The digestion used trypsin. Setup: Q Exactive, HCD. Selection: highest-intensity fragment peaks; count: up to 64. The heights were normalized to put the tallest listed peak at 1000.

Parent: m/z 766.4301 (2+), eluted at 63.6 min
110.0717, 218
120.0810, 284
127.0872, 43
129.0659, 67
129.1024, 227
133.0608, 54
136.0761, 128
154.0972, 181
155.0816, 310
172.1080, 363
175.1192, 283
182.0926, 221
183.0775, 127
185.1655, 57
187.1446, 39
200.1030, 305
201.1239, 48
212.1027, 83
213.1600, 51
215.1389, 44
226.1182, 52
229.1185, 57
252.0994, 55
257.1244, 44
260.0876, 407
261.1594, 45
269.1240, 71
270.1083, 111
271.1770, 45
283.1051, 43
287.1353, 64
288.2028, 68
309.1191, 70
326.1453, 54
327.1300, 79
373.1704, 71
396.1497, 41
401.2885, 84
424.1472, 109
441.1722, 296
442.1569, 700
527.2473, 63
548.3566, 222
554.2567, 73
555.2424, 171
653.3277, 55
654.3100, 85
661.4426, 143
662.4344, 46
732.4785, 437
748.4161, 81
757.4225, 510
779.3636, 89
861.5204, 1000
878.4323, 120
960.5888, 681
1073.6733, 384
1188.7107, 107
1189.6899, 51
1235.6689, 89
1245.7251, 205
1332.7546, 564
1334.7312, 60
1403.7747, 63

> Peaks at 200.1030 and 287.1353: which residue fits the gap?
They sit 87.0323 apart, and that matches serine (S) (residue mass 87.0320).

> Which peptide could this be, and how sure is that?
QASGDLVEAIFLLR
Match confidence: 0.99

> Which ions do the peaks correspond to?
* 861.52 = y(7)
* 442.16 = b(5)-NH3
* 960.59 = y(8)
* 1332.75 = y(12)
* 757.42 = precursor-H2O^2+
* 732.48 = y(6)
* 260.09 = int SGD
* 1073.67 = y(9)
* 172.11 = a(2)
* 200.10 = b(2)
* 441.17 = b(5)-H2O
* 120.08 = F immonium
* 175.12 = y(1)
* 548.36 = y(4)
* 182.09 = b(2)-H2O
* 1245.73 = y(11)
* 555.24 = b(6)-NH3
* 661.44 = y(5)
* 183.08 = b(2)-NH3
* 270.11 = b(3)-NH3
* 1188.71 = y(10)
* 654.31 = b(7)-NH3
* 401.29 = y(3)
* 327.13 = b(4)-NH3
* 554.26 = b(6)-H2O
* 373.17 = int SGDL
* 269.12 = b(3)-H2O
* 288.20 = y(2)
* 287.14 = b(3)
* 229.12 = int DL
* 185.17 = int LV-CO
* 653.33 = b(7)-H2O
* 326.15 = b(4)-H2O
* 213.16 = int LV
* 201.12 = int DL-CO
* 271.18 = y(2)-NH3
* 261.16 = int IF

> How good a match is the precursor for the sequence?
Theoretical m/z = 766.4276, thus error = +3.3 ppm.

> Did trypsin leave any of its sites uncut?
None.